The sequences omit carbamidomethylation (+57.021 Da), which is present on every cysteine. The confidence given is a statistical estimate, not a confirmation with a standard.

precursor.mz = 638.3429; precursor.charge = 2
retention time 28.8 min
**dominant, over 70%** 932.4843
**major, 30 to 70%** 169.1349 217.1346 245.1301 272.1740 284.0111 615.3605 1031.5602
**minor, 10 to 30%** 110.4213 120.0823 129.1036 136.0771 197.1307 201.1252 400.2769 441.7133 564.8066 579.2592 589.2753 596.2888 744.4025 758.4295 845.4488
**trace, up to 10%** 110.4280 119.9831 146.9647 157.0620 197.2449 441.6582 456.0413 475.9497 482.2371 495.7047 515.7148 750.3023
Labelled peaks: 272.1740 y2 +PR, 615.3605 y5 +SQK, 744.4025 y6 +E, 845.4488 y7 +T, 932.4843 y8 +S, 1031.5602 y9 +V, 564.8066 y10(2+) +P, 245.1301 b2 +FP, 217.1346 a2, 169.1349 int PV-28, 197.1307 int PV, 120.0823 imm. F
Potential peptides: {"FPVSTESQKPR": "confident"}
Modifications: none | Precursor mass error: +7.3 ppm | Explained intensity: 61% | Backbone bonds with an ion: 7 of 10 | Species: Homo sapiens

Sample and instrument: The origin of the sample is Homo sapiens. How were the ions fragmented? By HCD.